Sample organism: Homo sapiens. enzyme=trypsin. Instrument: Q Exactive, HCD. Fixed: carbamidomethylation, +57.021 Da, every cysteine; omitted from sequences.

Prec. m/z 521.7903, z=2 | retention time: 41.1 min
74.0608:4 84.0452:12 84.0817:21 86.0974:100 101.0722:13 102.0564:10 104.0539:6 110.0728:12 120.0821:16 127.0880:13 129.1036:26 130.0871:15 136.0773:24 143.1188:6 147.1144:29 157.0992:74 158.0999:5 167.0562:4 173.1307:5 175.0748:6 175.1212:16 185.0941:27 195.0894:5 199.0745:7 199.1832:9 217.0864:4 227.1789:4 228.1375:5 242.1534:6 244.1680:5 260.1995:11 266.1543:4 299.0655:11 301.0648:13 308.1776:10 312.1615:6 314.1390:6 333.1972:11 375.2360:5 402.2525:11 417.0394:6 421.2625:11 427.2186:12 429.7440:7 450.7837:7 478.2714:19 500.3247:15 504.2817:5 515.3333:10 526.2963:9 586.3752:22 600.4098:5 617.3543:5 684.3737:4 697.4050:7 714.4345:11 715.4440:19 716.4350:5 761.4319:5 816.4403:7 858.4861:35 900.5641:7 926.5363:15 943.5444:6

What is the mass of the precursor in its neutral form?
1041.566 Da = 2 × (m/z − 1.00728).

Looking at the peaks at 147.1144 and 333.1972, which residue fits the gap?
With a residue mass of 186.0793, tryptophan (W) matches the gap of 186.0828.

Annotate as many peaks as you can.
147.1144 y1 +K
333.1972 y2 +W
761.4319 y6
858.4861 y7 +P
429.7440 y7^2
478.2714 y8^2 +P
185.0941 b2 +SP
129.1036 y1-H2O
130.0871 y1-NH3
157.0992 a2
314.1390 int. PTD
526.2963 int. PTDLV
74.0608 T immonium
84.0817 K-NH3 immonium
86.0974 L/I immonium

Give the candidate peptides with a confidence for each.
SPPTDLVWK (very strong)

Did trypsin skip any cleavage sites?
Count: 0.

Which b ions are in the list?
b2.

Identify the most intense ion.
The peak at m/z 86.0974 is the ion L/I immonium, which here means the immonium ion of leucine or isoleucine.

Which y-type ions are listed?
y1, y2, y6, y7 and y8.